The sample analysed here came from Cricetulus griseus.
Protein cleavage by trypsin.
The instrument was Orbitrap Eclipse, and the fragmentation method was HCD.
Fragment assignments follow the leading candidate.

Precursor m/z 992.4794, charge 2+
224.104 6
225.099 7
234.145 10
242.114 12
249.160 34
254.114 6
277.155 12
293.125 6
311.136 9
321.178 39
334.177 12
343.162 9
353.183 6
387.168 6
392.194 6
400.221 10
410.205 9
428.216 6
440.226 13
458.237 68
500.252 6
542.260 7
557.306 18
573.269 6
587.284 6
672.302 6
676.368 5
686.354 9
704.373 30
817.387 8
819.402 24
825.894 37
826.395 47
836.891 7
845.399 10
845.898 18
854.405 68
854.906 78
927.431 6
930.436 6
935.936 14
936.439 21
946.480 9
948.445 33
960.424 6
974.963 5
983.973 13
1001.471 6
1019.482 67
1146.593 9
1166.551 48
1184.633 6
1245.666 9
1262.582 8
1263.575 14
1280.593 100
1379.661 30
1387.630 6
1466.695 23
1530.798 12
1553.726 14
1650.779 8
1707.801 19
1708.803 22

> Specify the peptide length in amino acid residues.
Residue count: 18.

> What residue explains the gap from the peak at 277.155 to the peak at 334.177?
With a residue mass of 57.021, glycine (G) matches the gap of 57.022.

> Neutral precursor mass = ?
The calculation (m/z − 1.00728) × 2 returns 1982.944 Da.

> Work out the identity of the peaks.
int GPS-H2O (224.104), int HS (225.099), y2 (234.145), int GPS (242.114), a2 (249.160), b2 (277.155), y3 (321.178), b3 (334.177), y4-H2O (440.226), y4 (458.237), b5-H2O (500.252), y5 (557.306), b6-H2O (587.284), b7-H2O (686.354), y15-NH3^2 (817.387), y7 (819.402), y15^2 (825.894), y15^2 isotope (826.395), y16-H2O^2 (845.399), y16-NH3^2 (845.898), y16^2 (854.405), y16^2 isotope (854.906), y17-NH3^2 (927.431), y8-H2O (930.436), y17^2 (935.936), y17^2 isotope (936.439), y8 (948.445), prec-NH3^2 (983.973), y9-H2O (1001.471), y9 (1019.482), y10 (1166.551), b12-H2O (1262.582), b12 (1280.593), y12 (1379.661), y13 (1466.695), y14 (1553.726), y15 (1650.779), y16 (1707.801), y16 isotope (1708.803)

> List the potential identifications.
LYGPSSVNFAEDFVHSSK
Match confidence: almost certain

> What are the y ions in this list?
y2, y3, y4, y5, y7, y8, y9, y10, y12, y13, y14, y15, y16 and y17.